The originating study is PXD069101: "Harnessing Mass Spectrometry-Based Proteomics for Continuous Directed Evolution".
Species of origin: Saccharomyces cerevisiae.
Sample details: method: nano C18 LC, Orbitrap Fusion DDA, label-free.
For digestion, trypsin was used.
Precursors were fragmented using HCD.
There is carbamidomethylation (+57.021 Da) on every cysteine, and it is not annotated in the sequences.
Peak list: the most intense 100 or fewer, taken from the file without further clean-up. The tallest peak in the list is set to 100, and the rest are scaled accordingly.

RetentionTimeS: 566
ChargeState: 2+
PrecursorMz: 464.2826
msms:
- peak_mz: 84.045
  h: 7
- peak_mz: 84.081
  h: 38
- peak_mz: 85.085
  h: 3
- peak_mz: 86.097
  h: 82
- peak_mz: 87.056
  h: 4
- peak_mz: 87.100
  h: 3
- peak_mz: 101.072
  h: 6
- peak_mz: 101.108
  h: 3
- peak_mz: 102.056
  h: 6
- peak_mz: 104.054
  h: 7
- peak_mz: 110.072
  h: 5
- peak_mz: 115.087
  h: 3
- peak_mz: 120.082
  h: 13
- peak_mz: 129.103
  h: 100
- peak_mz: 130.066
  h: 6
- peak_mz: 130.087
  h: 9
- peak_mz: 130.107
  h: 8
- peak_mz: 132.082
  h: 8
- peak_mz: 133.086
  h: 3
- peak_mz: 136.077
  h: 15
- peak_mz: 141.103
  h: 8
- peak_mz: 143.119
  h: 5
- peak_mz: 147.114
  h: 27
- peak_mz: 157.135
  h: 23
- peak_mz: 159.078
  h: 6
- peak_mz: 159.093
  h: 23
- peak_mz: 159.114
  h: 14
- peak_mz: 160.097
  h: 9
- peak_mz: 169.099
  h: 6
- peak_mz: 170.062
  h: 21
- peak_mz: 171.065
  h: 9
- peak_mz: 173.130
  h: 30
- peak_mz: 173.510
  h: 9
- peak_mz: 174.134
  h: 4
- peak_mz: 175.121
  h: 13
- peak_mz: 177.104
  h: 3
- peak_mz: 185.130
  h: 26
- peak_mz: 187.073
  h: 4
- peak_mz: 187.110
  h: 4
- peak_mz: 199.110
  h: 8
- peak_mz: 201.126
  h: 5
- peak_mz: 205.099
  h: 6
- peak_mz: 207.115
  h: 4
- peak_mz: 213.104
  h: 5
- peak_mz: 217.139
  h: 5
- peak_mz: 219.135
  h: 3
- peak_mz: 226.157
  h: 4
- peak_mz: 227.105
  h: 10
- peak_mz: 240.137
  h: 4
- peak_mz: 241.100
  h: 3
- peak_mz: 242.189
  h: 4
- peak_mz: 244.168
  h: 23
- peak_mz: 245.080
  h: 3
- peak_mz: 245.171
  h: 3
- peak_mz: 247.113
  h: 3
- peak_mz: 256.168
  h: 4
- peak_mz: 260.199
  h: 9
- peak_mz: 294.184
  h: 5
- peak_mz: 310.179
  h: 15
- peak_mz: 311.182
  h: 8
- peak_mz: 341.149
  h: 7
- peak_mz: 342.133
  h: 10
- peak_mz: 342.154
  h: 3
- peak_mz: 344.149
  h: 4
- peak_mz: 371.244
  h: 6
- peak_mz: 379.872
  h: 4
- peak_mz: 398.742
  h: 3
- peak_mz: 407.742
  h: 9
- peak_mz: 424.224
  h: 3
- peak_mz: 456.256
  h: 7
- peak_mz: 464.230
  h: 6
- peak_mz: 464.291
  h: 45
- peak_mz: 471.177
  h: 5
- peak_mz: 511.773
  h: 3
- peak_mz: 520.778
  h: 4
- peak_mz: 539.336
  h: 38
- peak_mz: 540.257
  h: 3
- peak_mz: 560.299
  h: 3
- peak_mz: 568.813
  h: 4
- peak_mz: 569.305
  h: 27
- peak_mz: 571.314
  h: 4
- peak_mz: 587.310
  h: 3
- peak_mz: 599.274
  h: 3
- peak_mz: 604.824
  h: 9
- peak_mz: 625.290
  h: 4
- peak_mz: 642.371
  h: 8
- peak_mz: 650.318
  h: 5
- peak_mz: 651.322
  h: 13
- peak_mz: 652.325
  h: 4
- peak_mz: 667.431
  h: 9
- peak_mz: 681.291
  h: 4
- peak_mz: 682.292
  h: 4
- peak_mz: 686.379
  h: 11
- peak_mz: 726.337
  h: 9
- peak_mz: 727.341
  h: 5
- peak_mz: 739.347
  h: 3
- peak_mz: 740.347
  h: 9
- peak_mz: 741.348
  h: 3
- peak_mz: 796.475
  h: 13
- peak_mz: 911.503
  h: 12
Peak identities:
147.11,y1
244.17,y2
587.31,y5
686.38,y6
407.74,y7++
242.19,b2
129.10,y1-H2O
130.09,y1-NH3
226.16,y2-H2O
84.05,immonium E-H2O
84.08,immonium K-NH3
86.10,immonium L/I
101.11,immonium K
102.06,immonium E
85.09,immonium K-NH3 13C
87.10,immonium L/I 13C
130.11,y1-H2O 13C
245.17,y2 13C
Suggested sequence: IKVDEVPK
Certainty: 99%
Share of listed intensity explained: 33%
Backbone bonds with an ion: 5 of 7
Precursor neutral mass: 926.551 Da